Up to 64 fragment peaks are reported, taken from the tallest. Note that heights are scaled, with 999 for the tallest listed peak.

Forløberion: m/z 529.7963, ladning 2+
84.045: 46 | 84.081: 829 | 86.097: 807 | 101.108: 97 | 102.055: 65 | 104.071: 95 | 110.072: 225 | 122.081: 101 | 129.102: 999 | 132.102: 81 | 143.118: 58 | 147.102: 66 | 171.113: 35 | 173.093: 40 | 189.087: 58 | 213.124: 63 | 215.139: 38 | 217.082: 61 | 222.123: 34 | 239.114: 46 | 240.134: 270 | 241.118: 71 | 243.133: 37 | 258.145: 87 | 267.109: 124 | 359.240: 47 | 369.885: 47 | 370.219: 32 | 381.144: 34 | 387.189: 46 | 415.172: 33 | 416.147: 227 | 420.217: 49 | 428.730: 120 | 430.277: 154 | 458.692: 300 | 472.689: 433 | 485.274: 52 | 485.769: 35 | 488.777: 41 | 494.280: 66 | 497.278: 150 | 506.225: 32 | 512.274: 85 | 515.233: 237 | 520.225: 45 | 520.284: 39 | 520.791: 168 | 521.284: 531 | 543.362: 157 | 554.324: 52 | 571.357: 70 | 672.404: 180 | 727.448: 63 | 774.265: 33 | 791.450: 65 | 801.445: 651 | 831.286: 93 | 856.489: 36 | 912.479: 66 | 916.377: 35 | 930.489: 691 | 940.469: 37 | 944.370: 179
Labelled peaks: y3 359.240, y4 430.277, y5 543.362, y6 672.404, y7 801.445, y8 930.489, b2 258.145, b3 387.189, b7(2+) 428.730, b8(2+) 485.274, y8-H2O 912.479, b2-H2O 240.134, b2-NH3 241.118, b7-NH3(2+) 420.217, a1 101.108, prec-H2O(2+) 520.791, prec-NH3(2+) 521.284, internal-EI-CO 215.139, internal-EI 243.133, immonium E-H2O 84.045, immonium K-NH3 84.081, immonium L/I 86.097, immonium E 102.055
Rank 1: KEEEIARIA [very high]
Modifications: none
Theoretical neutral mass: 1057.5768 Da
Explained intensity: 53%
Bond coverage: 8 of 8
Source protein: Transcription elongation factor A protein 2 (TCEA2, Q15560)
Organism: Homo sapiens
Neutral mass: 1057.578 Da
Residues the ladder does not order: none

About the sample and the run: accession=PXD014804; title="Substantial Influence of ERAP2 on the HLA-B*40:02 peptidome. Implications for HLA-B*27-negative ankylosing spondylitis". Organism(s): Homo sapiens. HLA class I peptides immunopurified from 1x10^9 cells with W6/32 antibody, eluted with 1% TFA, 5 kDa filtered; Reprosil C18-Aqua capillary column, 180 min 7-40% acetonitrile gradient, Q Exactive Plus data-dependent MS/MS. The sample: strain: HMy2.C1R transfected with HLA-B*40:02; material: B lymphoblastoid cells; extract: HLA class I-bound peptides (W6/32 immunoaffinity, acid elution). The workflow contained no protease digestion step. Dissociation method: HCD.